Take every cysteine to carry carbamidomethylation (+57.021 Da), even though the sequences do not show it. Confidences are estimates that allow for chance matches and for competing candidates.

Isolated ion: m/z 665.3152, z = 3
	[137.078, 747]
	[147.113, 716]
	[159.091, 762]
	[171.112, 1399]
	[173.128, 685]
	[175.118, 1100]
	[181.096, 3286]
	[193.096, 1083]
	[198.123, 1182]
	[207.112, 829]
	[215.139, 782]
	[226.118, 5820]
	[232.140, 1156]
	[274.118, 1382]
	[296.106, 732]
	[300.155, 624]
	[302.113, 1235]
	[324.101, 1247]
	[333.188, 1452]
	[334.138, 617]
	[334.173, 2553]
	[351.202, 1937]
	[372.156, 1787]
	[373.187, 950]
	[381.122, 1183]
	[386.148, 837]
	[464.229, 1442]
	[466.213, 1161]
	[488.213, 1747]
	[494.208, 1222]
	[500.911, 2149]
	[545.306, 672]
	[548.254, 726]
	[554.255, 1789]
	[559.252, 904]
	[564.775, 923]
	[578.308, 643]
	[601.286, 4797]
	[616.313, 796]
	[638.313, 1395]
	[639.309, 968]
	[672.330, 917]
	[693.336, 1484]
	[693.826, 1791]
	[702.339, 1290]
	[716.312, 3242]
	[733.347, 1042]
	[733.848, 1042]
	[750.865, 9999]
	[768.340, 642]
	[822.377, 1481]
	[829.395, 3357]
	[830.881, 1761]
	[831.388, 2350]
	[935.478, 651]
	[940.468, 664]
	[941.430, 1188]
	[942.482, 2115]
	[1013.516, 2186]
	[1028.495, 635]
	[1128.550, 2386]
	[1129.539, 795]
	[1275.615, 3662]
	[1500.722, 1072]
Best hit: IGYCPQFDALLDHMTGR
Estimated probability: 0.99
Modifications: only the fixed ones | Molecular formula: C87H132N24O26S2 | Monoisotopic mass: 1992.9186 Da | Backbone bonds with an ion: 15 of 16 | Protein's organism: Homo sapiens | Residues whose order the peaks leave open: I1-G2
Peak assignments: 175.118 y1 | 232.140 y2 | 333.188 y3 | 464.229 y4 | 601.286 y5 | 716.312 y6 | 829.395 y7 | 942.482 y8 | 1013.516 y9 | 1128.550 y10 | 564.775 y10 2+ | 1275.615 y11 | 638.313 y11 2+ | 702.339 y12 2+ | 1500.722 y13 | 750.865 y13 2+ | 830.881 y14 2+ | 554.255 y14 3+ | 171.112 b2 | 334.173 b3 | 494.208 b4 | 693.336 y12-H2O 2+ | 693.826 y12-NH3 2+ | 822.377 b14-H2O 2+ | 466.213 a4 | 198.123 internal PQ-CO | 226.118 internal PQ | 296.106 internal YC-CO | 300.155 internal DAL | 324.101 internal YC | 334.138 internal FDA | 373.187 internal PQF | 381.122 internal GYC | 386.148 internal CPQ | 488.213 internal PQFD | 559.252 internal PQFDA | 672.330 internal PQFDAL | 831.388 y14 2+ isotope | 1129.539 y10 isotope

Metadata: The sample was prepared from Homo sapiens. Mass spectrometer used: Q Exactive.